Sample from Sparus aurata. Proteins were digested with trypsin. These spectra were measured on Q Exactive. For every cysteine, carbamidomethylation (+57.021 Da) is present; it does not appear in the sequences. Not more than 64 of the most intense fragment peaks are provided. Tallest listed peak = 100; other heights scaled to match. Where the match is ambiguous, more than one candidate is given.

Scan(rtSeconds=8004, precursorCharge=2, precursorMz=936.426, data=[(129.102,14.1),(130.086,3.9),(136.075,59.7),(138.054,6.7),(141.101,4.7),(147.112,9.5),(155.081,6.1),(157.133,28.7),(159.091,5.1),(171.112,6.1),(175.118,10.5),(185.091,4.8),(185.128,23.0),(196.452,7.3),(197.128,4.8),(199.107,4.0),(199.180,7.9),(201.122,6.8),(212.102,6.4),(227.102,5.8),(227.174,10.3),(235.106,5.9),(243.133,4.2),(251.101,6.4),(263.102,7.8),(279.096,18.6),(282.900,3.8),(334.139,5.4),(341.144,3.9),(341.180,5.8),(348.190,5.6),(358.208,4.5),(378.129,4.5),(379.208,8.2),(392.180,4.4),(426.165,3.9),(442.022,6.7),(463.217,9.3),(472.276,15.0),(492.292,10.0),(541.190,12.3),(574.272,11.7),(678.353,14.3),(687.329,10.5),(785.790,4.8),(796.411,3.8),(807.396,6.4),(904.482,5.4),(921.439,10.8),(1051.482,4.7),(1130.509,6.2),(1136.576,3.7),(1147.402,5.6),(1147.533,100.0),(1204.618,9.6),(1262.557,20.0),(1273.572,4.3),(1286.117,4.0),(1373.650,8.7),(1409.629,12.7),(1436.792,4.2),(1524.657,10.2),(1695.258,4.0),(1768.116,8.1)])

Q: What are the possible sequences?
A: ALYDFDPENEGELGFR (prob. 99%)

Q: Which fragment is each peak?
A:
- imm. Y, 136.075
- a2, 157.133
- int(LG), 171.112
- y1, 175.118
- b2, 185.128
- int(PE-CO), 199.107
- int(PE), 227.102
- int(DF-CO), 235.106
- int(EL), 243.133
- int(YD-CO), 251.101
- int(DF), 263.102
- int(YD), 279.096
- int(PEN), 341.144
- b3, 348.190
- int(DFD), 378.129
- y3, 379.208
- int(LYD), 392.180
- int(YDF), 426.165
- b4, 463.217
- y4, 492.292
- int(YDFD), 541.190
- y10²⁺, 574.272
- y6, 678.353
- y7, 807.396
- y8, 921.439
- y10-NH3, 1130.509
- y10, 1147.533
- y11, 1262.557
- y12, 1409.629
- y13, 1524.657